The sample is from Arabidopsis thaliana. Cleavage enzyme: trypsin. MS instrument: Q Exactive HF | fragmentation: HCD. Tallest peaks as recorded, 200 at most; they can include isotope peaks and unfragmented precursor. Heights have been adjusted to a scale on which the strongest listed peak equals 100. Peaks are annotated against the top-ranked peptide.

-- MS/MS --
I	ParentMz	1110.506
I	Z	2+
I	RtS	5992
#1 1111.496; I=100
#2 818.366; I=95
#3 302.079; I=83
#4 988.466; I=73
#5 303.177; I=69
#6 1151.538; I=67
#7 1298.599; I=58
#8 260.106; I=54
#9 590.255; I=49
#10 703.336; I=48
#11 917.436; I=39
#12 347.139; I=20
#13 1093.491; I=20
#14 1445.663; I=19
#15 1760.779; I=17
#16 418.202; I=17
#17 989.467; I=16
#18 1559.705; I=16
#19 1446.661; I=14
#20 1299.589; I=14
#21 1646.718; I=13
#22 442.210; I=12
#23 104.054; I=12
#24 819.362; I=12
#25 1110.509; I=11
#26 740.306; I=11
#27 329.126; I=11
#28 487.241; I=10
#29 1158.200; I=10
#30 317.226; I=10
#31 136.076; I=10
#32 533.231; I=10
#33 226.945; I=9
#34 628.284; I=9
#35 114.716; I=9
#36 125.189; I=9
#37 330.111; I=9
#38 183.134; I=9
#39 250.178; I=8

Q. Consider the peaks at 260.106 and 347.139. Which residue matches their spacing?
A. That is a gap of 87.033, so it matches serine (S) (residue mass 87.032).

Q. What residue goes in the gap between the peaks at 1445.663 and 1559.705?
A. Subtraction gives 114.042, which matches the residue mass of asparagine (N) (114.043).

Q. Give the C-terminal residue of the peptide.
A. It is arginine (R).

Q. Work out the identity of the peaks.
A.
- imm(M), 104.05
- imm(Y), 136.08
- b(2), 260.11
- y(2), 303.18
- b(3)-H2O, 329.13
- b(3)-NH3, 330.11
- b(3), 347.14
- y(3), 418.20
- b(4)-H2O, 442.21
- y(4), 533.23
- y(5), 590.26
- y(6), 703.34
- y(7), 818.37
- y(8), 917.44
- y(9), 988.47
- y(9) M+1, 989.47
- p++, 1110.51
- y(10), 1151.54
- y(11), 1298.60
- y(12), 1445.66
- y(12) M+1, 1446.66
- y(13), 1559.71
- y(14), 1646.72
- y(15), 1760.78

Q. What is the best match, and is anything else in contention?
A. MQSLNSNFFYAVDLGDDQR
Probability: 0.99